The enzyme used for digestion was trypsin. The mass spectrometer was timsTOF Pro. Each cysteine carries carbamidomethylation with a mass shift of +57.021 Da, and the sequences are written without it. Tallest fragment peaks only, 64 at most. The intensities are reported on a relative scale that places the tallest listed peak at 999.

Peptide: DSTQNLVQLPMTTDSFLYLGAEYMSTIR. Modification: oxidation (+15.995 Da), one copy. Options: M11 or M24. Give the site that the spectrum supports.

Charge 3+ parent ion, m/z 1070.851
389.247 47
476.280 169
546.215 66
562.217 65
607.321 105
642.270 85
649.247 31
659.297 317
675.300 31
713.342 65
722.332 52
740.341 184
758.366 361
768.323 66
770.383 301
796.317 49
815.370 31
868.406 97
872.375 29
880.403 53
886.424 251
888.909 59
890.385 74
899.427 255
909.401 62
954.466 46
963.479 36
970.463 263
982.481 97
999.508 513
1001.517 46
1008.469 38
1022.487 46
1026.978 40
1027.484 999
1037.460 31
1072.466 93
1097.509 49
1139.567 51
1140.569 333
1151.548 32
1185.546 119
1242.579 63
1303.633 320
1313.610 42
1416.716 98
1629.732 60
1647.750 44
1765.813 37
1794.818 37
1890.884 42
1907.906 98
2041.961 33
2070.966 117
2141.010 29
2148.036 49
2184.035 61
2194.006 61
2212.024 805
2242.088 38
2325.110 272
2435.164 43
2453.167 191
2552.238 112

Localized to M11: DSTQNLVQLPM[+15.9949]TTDSFLYLGAEYMSTIR. Looking at y9 at 1027.484, y10 at 1140.569 and y11 at 1303.633, the match is with M11, not with M24.

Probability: 99%
Ion assignments:
* 389.247 = y3
* 476.280 = y4
* 546.215 = b5
* 562.217 = internal PM[+15.9949]TTD
* 607.321 = y5
* 642.270 = b6-NH3
* 649.247 = internal PM[+15.9949]TTDS
* 659.297 = b6
* 758.366 = b7
* 770.383 = y6
* 868.406 = b8-H2O
* 886.424 = b8
* 899.427 = y7
* 970.463 = y8
* 982.481 = b9-NH3
* 999.508 = b9
* 1027.484 = y9
* 1097.509 = y19-H2O 2+
* 1140.569 = y10
* 1303.633 = y11
* 1416.716 = y12
* 1629.732 = b15-H2O
* 1647.750 = b15
* 1794.818 = b16
* 1890.884 = b17-NH3
* 1907.906 = b17
* 2070.966 = b18
* 2148.036 = y19-CH4SO
* 2184.035 = b19
* 2194.006 = y19-H2O
* 2212.024 = y19
* 2325.110 = y20
* 2435.164 = y21-H2O
* 2453.167 = y21
* 2552.238 = y22